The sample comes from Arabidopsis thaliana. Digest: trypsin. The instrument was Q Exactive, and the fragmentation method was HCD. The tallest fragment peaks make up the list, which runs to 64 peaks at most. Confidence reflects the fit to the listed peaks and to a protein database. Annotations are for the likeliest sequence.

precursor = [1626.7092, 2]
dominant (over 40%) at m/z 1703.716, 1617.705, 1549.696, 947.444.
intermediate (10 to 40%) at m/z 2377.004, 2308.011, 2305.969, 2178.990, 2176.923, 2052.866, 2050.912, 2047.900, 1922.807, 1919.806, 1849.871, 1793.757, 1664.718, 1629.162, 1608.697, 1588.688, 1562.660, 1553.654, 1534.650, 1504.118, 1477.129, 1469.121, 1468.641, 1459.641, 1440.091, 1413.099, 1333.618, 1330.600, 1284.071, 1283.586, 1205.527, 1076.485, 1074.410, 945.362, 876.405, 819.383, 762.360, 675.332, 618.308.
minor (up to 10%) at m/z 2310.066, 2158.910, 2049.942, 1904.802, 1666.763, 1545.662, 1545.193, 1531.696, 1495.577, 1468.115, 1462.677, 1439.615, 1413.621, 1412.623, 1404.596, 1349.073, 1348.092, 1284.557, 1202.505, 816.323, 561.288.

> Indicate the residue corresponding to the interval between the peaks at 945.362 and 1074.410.
The observed gap, 129.048, agrees with the residue mass of glutamate (E), 129.043.

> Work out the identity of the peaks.
561.288: y(5)
618.308: y(6)
675.332: y(7)
762.360: y(8)
819.383: y(9)
876.405: y(10)
947.444: y(11)
1076.485: y(12)
1205.527: y(13)
1333.618: y(14)
1462.677: y(15)
1549.696: y(16)
1664.718: y(17)
1793.757: y(18)
1922.807: y(19)
2050.912: y(20)
2178.990: y(21)
1348.092: y(25)++
1412.623: y(26)++
1477.129: y(27)++
1534.650: y(28)++
816.323: b(7)
945.362: b(8)
1074.410: b(9)
1202.505: b(10)
1330.600: b(11)
1459.641: b(12)
1588.688: b(13)
1703.716: b(14)
1919.806: b(16)
2047.900: b(17)
2176.923: b(18)
2305.969: b(19)
2377.004: b(20)
1504.118: b(28)++
1553.654: b(29)++
1531.696: y(16)-H2O
1904.802: y(19)-H2O
1468.115: y(27)-H2O++
2158.910: b(18)-H2O
1617.705: precursor-H2O++

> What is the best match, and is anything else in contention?
LADEEEEEEKKEEDSEKEEAGGSGGGEEVK
Posterior probability: 99%

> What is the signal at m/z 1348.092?
It is y(25)++ at m/z 1348.092: the last 25 residues (EEEEKKEEDSEKEEAGGSGGGEEVK), charge 2+.

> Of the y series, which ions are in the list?
y5, y6, y7, y8, y9, y10, y11, y12, y13, y14, y15, y16, y17, y18, y19, y20, y21, y25, y26, y27 and y28.

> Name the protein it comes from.
DEK domain-containing chromatin-associated protein 3 (DEK3, Q9SUA1), residues 733 to 762 (shared; other genes: 4).

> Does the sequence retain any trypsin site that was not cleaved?
Cleavage was missed after K10, K11 and K17, for a total of 3.